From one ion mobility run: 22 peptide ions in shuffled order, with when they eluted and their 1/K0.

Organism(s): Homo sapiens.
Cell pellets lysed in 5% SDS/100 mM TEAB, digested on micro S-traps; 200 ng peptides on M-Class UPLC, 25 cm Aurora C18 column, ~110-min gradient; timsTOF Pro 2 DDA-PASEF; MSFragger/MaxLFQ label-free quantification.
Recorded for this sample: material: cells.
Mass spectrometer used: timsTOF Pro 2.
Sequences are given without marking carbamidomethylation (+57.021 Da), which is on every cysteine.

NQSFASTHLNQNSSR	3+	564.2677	36.7	0.779
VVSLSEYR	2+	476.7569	49.5	0.820
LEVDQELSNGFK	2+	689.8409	73.9	0.966
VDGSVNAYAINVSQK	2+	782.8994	61.8	1.007
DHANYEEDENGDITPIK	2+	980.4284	55.0	1.098
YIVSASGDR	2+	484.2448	38.7	0.794
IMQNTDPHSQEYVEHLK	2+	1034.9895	49.6	1.158
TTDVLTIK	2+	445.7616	50.9	0.777
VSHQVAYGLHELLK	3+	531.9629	63.0	0.822
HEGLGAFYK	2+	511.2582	46.3	0.840
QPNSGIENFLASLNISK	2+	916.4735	105.4	1.079
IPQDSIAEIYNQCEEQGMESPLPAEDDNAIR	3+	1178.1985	96.8	1.036
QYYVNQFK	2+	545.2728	51.5	0.857
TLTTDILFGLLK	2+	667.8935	111.4	0.950
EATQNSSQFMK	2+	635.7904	38.1	0.900
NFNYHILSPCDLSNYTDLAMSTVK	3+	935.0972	105.5	1.010
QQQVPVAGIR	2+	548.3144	47.0	0.850
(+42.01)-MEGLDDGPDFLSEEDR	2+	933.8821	102.4	1.069
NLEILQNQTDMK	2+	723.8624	67.9	0.999
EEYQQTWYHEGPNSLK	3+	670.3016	61.9	0.852
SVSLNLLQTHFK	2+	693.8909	78.7	0.996
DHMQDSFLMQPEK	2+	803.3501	64.7	1.011